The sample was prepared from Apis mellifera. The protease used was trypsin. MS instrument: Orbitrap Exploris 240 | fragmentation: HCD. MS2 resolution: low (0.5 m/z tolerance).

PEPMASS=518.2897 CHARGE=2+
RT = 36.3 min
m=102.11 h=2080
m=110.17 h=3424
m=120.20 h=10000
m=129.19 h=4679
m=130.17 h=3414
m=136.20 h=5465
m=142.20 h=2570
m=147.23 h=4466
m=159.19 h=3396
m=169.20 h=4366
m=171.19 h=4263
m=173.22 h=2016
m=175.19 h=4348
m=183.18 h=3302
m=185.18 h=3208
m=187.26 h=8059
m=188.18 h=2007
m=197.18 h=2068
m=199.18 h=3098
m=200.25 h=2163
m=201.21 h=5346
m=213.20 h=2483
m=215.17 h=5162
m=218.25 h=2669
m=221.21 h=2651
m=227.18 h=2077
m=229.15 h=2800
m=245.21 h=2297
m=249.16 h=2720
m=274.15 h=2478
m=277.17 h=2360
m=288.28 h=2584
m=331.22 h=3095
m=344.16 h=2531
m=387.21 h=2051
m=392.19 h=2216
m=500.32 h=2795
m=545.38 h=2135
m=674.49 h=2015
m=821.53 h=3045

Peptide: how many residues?
Its length is 9 residues.

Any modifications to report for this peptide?
Negative.

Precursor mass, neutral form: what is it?
A neutral mass of 1034.565 Da follows from (m/z − 1.00728) × 2.

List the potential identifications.
#1 LTFEDVLAK - 99%

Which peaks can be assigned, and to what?
Imm-F	120.20
y1-18	129.19
y1	147.23
a2	187.26
b2-18	197.18
b2	215.17
y2	218.25
y3	331.22
y5	545.38
y6	674.49
y7	821.53

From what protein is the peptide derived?
RNA helicase aquarius (413548, A0A7M7R6Q9), residues 749 to 757.

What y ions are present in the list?
y1, y2, y3, y5, y6 and y7.

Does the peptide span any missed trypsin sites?
Count: 0.